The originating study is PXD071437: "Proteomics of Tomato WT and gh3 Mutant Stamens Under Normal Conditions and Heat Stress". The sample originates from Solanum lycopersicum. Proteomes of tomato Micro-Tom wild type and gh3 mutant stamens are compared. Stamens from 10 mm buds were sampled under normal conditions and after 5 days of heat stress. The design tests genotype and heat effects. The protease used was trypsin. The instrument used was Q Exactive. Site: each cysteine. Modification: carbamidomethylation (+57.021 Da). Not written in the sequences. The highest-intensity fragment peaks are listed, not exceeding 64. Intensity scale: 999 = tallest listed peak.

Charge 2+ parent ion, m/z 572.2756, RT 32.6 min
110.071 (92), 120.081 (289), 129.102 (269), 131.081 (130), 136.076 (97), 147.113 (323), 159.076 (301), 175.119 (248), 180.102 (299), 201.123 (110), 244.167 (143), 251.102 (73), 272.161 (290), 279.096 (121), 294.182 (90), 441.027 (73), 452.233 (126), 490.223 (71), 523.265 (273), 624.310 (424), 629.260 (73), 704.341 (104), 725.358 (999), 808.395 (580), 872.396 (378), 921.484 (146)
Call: SALM[Oxidation]TTAYNR
Match probability: 0.99
Alternatives: none close
Error: -2.1 ppm | Bonds covered: 6 of 9 | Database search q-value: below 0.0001 | Measured neutral mass: 1142.537 Da | Residues the ladder does not order: S1-A2, A7-N9
Labelled peaks:
725.358 → y6
808.395 → y7-CH4SO
624.310 → y5
872.396 → y7
159.076 → b2
272.161 → b3
523.265 → y4
175.119 → y1
921.484 → y8-CH4SO
244.167 → a3
131.081 → a2
136.076 → immonium Y